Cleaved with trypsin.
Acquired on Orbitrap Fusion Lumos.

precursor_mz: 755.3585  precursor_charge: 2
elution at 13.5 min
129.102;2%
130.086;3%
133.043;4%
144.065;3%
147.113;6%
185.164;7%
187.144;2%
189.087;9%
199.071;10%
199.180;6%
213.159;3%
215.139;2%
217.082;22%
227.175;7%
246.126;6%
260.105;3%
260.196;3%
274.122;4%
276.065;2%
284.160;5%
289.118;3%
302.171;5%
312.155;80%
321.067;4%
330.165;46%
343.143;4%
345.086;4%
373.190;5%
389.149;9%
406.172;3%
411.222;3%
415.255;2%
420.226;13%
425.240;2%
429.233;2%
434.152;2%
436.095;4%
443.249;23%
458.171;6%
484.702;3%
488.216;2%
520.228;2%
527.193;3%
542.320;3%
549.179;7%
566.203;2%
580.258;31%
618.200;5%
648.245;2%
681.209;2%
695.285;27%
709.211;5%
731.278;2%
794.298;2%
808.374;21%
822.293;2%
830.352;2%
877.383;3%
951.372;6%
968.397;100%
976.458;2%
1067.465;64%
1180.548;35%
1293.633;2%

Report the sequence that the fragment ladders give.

The precursor, m/z 755.3585 with charge state 2+, has neutral mass 1508.702 Da.

y ladder (C-terminus first), start = water + proton (19.018):
y1 147.113: +128.095 = K
y2 260.196: +113.083 = L/I
y3 420.226: +160.030 = C(+57.02)
y4 580.258: +160.032 = C(+57.02)
y5 695.285: +115.027 = D
y6 808.374: +113.089 = L/I
y7 968.397: +160.023 = C(+57.02)
y8 1067.465: +99.068 = V
y9 1180.548: +113.083 = L/I
y10 1293.633: +113.085 = L/I
Last y -> MH+ (whole peptide): 216.08 = a gap consistent with D + T, or E + S

b ions read from the N-terminal end; the starting point is a proton (1.007):
b2 217.082: +216.075 = a gap consistent with D + T, or E + S
b3 330.165: +113.083 = L/I
b4 443.249: +113.084 = L/I
b5 542.320: +99.071 = V

Reading, N- to C-terminus: [216.075 Da]LLVC[Carbamidomethyl]LDC[Carbamidomethyl]C[Carbamidomethyl]LK (unresolved stretches are given as masses). Each L may be isoleucine.

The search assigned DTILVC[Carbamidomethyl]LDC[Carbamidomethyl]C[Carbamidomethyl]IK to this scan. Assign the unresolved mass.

DT weighs 216.075, for the gap of 216.075.
Its calculated mass is 1508.704 Da, and the precursor gives 1508.702.

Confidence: firm, 99%
Peak identities: y1-H2O at 129.102, y1-NH3 at 130.086, Imm-C(cam) at 133.043, y1 at 147.113, internal-LV-CO at 185.164, internal-TI-CO at 187.144, a2 at 189.087, b2-H2O at 199.071, internal-IL-CO at 199.180, internal-LV at 213.159, internal-TI at 215.139, b2 at 217.082, internal-IL at 227.175, internal-C[Carbamidomethyl]L-CO at 246.126, internal-VC[Carbamidomethyl] at 260.105, y2 at 260.196, internal-C[Carbamidomethyl]L at 274.122, internal-DC[Carbamidomethyl] at 276.065, a3 at 302.171, b3-H2O at 312.155, internal-C[Carbamidomethyl]C[Carbamidomethyl] at 321.067, b3 at 330.165, internal-LVC[Carbamidomethyl] at 373.190, internal-C[Carbamidomethyl]LD at 389.149, a4 at 415.255, y3 at 420.226, b4-H2O at 425.240, internal-C[Carbamidomethyl]C[Carbamidomethyl]I at 434.152, internal-DC[Carbamidomethyl]C[Carbamidomethyl] at 436.095, b4 at 443.249, y7++ at 484.702, internal-VC[Carbamidomethyl]LD at 488.216, b5 at 542.320, internal-C[Carbamidomethyl]LDC[Carbamidomethyl] at 549.179, y4 at 580.258, y5 at 695.285, y6 at 808.374, y7-NH3 at 951.372, y7 at 968.397, y8 at 1067.465, y9 at 1180.548, y10 at 1293.633